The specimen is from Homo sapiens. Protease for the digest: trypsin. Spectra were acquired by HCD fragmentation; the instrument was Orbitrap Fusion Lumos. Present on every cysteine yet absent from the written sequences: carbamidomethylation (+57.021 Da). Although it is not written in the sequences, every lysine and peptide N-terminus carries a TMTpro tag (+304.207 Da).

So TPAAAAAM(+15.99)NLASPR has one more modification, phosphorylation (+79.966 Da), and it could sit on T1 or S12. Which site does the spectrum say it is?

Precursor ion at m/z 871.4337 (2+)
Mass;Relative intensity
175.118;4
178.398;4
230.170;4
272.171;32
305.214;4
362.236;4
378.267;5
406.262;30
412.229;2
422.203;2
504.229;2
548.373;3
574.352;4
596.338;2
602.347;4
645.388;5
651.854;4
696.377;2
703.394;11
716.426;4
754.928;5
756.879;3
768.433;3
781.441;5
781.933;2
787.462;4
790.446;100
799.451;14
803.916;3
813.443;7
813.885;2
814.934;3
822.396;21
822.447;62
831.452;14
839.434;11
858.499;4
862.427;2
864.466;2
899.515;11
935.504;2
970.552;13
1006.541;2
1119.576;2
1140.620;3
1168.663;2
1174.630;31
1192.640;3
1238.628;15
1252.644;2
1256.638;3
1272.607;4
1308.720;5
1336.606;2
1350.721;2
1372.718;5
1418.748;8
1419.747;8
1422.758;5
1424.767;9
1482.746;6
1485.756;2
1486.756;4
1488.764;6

Ion(s) b1 at 406.262, b3 at 574.352 and b4 at 645.388: match for S12, no match for T1. The peptide is TPAAAAAM(+15.99)NLAS(+79.97)PR; the site is S12.

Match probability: 99%
Peaks accounted for:
  175.12 y1
  272.17 y2
  1336.61 y13
  406.26 b1
  574.35 b3
  645.39 b4
  716.43 b5
  787.46 b6
  858.50 b7
  1119.58 b9
  412.23 y4-H3PO4
  1238.63 y13-H3PO4
  1272.61 y13-CH4SO
  1168.66 b10-CH4SO
  1372.72 b12-H3PO4
  378.27 a1
  822.45 parent-H3PO4++
  839.43 parent-CH4SO++
  862.43 parent-H2O++
  305.21 intact tag